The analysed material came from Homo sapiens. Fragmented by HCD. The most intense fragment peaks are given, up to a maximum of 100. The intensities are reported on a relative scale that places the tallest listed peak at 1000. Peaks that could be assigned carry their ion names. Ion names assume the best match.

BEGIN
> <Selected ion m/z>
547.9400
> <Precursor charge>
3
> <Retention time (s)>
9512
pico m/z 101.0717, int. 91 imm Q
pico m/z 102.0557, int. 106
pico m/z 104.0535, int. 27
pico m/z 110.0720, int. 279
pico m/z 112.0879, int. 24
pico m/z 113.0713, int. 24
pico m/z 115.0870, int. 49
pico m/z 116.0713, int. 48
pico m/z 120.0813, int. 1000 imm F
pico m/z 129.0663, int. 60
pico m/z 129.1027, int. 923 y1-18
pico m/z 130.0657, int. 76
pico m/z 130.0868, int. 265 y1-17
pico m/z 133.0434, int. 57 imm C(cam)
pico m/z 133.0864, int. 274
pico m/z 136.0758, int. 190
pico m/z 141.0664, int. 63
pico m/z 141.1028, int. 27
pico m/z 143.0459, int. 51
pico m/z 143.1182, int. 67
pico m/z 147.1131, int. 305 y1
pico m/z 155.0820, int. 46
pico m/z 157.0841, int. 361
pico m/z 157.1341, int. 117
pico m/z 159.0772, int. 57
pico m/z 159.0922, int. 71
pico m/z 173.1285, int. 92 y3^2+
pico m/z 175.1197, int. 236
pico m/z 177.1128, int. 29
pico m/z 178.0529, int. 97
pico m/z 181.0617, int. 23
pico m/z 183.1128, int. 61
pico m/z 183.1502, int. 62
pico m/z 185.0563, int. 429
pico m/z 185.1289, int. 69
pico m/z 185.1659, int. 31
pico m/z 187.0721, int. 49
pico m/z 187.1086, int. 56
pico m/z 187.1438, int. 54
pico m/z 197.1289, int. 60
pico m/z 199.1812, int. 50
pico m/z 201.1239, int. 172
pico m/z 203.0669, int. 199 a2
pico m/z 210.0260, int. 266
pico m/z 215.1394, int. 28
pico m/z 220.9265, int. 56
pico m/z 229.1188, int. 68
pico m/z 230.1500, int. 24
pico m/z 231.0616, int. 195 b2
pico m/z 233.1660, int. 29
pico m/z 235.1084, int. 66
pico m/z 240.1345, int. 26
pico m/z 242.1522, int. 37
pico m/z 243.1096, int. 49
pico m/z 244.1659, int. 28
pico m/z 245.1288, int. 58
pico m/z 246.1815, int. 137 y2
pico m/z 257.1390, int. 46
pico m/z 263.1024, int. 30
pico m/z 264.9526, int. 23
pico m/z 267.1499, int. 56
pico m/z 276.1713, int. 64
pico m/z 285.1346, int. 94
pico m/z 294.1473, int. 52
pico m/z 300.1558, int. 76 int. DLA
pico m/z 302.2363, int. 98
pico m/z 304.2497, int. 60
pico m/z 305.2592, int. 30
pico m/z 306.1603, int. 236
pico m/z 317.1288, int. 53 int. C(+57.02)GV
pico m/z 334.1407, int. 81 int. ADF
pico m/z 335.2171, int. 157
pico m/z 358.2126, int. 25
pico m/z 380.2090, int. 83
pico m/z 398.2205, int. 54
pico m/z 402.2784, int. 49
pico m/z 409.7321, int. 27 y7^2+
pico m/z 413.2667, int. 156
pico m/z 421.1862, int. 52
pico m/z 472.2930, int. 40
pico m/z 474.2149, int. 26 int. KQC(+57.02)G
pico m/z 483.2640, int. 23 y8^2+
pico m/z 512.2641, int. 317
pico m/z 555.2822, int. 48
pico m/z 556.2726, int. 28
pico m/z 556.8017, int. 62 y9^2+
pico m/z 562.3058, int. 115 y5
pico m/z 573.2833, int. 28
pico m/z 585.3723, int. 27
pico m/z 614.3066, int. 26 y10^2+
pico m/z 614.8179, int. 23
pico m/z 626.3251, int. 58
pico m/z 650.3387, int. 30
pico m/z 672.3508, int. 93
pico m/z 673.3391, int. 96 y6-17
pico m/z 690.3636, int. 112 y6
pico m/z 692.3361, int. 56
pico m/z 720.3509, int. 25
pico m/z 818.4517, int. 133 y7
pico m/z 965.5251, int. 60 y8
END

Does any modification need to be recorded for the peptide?
Yes. Reportable: carbamidomethylation on C10.

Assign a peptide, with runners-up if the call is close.
DDLADFFKQC(+57.02)GVVK
Certainty: probable, 90%

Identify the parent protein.
RNA-binding protein EWS (EWSR1, Q01844), residues 375 to 388.